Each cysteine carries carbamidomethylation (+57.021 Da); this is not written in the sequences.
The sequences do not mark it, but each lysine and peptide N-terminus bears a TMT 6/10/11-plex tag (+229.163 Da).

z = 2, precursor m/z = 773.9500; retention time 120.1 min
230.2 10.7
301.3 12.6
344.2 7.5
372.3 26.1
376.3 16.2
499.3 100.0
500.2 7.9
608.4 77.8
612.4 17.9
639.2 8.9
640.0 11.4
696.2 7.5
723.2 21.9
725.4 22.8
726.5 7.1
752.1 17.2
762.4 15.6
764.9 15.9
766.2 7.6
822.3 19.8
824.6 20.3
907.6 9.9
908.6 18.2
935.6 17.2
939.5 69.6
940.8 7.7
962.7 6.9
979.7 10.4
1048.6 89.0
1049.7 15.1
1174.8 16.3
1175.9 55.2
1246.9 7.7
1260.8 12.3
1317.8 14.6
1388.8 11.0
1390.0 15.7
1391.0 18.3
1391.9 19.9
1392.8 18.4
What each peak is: y1 = 376.3; y3 = 608.4; y5 = 822.3; y6 = 935.6; y7 = 1048.6; y9 = 1260.8; b3 = 499.3; b4 = 612.4; b5 = 725.4; b6 = 824.6; b7 = 939.5; precursor-H2O++ = 764.9; b3 isotope = 500.2; b5 isotope = 726.5; y7 isotope = 1049.7
Proposed peptide: GPN[Deamidated]LLVDMTK (almost certain, 98%)
Theoretical neutral mass: 1545.8842 Da | Explained intensity: 57% | Bond coverage: 7 of 9 | Order taken from the database: P2-N3, M8-T9

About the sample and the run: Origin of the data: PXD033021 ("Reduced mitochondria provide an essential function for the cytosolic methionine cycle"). This sample is of Paratrimastix pyriformis origin. Proteins were subjected to digestion with trypsin. Spectra were recorded on Orbitrap Fusion using CID fragmentation. MS2 resolution: low (0.5 m/z tolerance).